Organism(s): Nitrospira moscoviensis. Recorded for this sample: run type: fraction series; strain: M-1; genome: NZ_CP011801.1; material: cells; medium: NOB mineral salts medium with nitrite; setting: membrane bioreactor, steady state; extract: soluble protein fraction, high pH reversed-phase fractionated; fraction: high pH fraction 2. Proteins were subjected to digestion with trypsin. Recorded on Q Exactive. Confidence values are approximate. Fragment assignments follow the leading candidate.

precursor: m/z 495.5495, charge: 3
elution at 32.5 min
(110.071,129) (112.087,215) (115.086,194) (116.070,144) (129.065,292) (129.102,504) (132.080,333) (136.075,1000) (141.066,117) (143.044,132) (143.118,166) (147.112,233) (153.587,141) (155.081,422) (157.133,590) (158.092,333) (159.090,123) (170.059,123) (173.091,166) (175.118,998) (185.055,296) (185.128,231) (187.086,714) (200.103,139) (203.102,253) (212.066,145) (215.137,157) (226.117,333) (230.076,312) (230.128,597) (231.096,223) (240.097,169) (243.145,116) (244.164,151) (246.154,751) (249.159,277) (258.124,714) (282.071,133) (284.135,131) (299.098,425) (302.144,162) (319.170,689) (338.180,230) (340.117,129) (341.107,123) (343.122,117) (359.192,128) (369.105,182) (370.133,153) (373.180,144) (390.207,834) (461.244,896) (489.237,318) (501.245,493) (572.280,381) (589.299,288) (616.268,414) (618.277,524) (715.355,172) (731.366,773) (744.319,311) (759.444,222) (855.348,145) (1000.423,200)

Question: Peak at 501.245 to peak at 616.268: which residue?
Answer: Observed 115.023, residue mass 115.027, matched to aspartate (D).

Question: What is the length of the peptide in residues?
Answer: 13 residues.

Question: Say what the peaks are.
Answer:
* 112.087 = imm. R-NH3
* 136.075 = imm. Y
* 158.092 = y1-NH3
* 175.118 = y1
* 212.066 = b2-H2O
* 226.117 = internal APG
* 230.076 = b2
* 299.098 = b3-H2O
* 338.180 = y2
* 370.133 = b4-H2O
* 501.245 = y3
* 616.268 = y4
* 744.319 = y5
* 855.348 = y6-NH3

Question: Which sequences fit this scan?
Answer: DNSAPGAQQDYYR
Conf.: 0.99

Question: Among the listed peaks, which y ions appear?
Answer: y1, y2, y3, y4 and y5.

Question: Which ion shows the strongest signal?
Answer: The identity of the m/z 136.075 peak is imm. Y: the immonium ion of tyrosine.

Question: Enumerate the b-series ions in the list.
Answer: b2.

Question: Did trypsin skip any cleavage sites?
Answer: No missed cleavages.